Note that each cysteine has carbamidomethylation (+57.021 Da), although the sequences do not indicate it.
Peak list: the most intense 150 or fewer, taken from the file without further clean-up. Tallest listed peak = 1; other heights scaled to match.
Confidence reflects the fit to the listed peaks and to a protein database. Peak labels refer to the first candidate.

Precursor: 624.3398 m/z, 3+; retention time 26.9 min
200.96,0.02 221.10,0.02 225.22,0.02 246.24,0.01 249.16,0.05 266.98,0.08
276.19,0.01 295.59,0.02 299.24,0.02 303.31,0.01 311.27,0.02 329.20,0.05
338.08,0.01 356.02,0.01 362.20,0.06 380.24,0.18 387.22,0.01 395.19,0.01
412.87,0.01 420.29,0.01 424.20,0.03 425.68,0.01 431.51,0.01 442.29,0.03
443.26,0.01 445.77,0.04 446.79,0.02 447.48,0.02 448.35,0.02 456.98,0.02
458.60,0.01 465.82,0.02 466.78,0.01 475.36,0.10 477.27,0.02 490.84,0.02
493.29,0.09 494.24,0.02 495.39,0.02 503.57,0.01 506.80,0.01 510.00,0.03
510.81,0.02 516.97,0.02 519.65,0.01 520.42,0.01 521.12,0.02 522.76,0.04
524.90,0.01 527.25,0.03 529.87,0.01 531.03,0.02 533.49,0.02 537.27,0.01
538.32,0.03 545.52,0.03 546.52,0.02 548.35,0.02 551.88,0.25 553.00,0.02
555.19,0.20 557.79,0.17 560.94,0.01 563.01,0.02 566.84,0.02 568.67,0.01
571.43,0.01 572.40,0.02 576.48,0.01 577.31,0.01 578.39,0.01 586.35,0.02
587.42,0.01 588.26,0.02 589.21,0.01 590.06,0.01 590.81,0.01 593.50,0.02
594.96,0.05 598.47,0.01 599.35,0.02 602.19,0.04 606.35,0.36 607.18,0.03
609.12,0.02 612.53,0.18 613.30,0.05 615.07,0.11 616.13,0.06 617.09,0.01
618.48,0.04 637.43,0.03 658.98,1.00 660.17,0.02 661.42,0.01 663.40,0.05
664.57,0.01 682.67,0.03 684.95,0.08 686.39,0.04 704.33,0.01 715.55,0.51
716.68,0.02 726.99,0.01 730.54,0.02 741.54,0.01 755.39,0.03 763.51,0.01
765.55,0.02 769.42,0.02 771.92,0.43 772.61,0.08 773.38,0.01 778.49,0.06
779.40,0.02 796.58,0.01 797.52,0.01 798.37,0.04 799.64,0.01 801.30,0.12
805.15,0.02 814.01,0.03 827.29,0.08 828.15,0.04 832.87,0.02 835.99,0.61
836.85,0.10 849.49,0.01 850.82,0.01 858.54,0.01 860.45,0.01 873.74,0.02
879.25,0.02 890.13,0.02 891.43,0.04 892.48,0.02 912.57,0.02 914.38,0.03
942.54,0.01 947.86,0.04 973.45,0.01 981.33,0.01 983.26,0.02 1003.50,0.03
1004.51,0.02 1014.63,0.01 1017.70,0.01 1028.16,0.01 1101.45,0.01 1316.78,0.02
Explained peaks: {"658.98": "y13++", "835.99": "y16++", "715.55": "y14++", "771.92": "y15++", "551.88": "y16-H2O+++", "555.19": "b5", "612.53": "b6", "557.79": "y16+++", "594.96": "y11++", "329.20": "b3", "442.29": "b4", "538.32": "b5-NH3", "531.03": "y10++", "443.26": "b4 13C"}
Putative peptide: SLQILGAQAVGQDGTEKR
Est. probability: 99%
Chemical formula: C78H135N25O28
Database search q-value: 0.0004
Order not fixed by the main ion series: S1-L2, A9-R18

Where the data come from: Organisms in this study: Acetobacterium wieringae and Anaerotignum neopropionicum DSM 3847. Conditions of this sample: strain: Acetobacterium wieringae strain JM + Anaerotignum neopropionicum DSM 3847; material: cell pellet; treatment: carbon monoxide with 20 mM acetate; medium: basal medium with 1 mM formate, 0.1 g/L yeast extract, 20 mM acetate, CO/N2/CO2 (50:30:20) headspace; time: day 15; extract: SDS lysate, in-gel trypsin digest; fraction: gel slice 1. Protein digestion was performed with trypsin. Acquisition details: instrument LTQ Orbitrap, fragmentation CID. Fragment m/z values are accurate only to about 0.5.